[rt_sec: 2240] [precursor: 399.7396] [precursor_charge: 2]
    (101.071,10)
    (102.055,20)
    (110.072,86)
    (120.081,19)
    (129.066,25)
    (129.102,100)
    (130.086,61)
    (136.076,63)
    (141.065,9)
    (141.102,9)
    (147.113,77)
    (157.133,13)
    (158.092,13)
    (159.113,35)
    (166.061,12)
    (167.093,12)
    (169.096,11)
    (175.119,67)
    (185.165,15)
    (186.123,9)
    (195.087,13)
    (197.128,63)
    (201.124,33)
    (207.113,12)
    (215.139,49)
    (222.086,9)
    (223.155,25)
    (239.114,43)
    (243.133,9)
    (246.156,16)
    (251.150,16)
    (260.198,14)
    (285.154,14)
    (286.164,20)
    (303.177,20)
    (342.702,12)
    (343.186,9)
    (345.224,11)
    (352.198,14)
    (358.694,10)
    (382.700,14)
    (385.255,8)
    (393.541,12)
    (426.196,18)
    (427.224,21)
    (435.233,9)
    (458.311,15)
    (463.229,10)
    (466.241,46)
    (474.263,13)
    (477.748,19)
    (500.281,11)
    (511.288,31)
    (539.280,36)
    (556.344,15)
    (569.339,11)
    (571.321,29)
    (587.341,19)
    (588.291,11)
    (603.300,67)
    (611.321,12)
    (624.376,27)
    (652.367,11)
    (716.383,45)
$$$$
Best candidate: QLPAEIK
Confidence: 25%
Runners-up: KPPTDLK - 15%; QAPELLK - 10%; QAPEILK - 10%
Precursor neutral mass: 797.465 Da
Matched peaks under the best match:
101.07: a1
102.06: E immonium
129.10: y1-H2O
130.09: y1-NH3
147.11: y1
260.20: y2
511.29: a5
539.28: b5
624.38: a6
652.37: b6

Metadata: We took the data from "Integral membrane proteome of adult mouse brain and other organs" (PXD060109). Organism of origin: Mus musculus. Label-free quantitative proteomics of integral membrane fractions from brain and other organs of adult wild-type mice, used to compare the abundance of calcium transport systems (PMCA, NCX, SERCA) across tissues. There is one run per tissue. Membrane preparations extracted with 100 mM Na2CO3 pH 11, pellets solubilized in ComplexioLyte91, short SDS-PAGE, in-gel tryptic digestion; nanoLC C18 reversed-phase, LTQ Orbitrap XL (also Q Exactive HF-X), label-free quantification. Recorded for this sample: genotype: wild type; material: forebrain; extract: integral membrane fraction (carbonate-extracted); time: adult. Proteins were proteolysed with trypsin.